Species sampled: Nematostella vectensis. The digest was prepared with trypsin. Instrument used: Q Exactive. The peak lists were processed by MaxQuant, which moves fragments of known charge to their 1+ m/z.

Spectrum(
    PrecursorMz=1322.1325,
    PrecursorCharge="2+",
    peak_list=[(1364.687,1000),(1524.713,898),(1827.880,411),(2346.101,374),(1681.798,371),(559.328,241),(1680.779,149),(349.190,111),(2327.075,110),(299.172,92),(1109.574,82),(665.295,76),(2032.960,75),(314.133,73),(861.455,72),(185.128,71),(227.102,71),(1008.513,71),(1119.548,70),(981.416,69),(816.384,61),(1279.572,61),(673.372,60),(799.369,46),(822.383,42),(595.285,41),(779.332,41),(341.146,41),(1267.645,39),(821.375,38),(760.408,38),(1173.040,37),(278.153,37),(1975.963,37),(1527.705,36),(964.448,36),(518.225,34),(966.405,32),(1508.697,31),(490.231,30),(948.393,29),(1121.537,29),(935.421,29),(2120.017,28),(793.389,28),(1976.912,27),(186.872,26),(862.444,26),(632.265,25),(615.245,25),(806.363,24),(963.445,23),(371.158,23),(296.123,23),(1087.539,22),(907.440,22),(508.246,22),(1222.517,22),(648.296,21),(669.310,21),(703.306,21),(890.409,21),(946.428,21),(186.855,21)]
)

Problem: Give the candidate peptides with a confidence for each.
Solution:
1. AINPESGFFGVC(+57.02)PGTTFTSNPIAMK (very high)

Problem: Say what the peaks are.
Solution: {"b2": 185.128, "internal PE": 227.102, "y2": 278.153, "internal PES-H2O": 296.123, "b3": 299.172, "internal PES": 314.133, "internal NPE": 341.146, "y3": 349.190, "internal PESG": 371.158, "b5-NH3": 508.246, "internal PESGF": 518.225, "y5": 559.328, "internal PESGFF": 665.295, "b7": 669.310, "y6": 673.372, "y7": 760.408, "b8-NH3": 799.369, "b8": 816.384, "y8": 861.455, "b9-NH3": 946.428, "b9": 963.445, "y9": 1008.513, "y10": 1109.574, "b11": 1119.548, "y22 2+": 1173.040, "y12": 1267.645, "b12": 1279.572, "y13": 1364.687, "y14": 1524.713, "y16": 1680.779, "y17": 1827.880, "y22-H2O": 2327.075}

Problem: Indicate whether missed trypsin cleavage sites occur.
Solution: Zero missed sites.

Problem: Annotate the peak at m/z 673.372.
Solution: m/z 673.372 corresponds to y6, i.e. the last 6 residues (NPIAMK), charge 1+.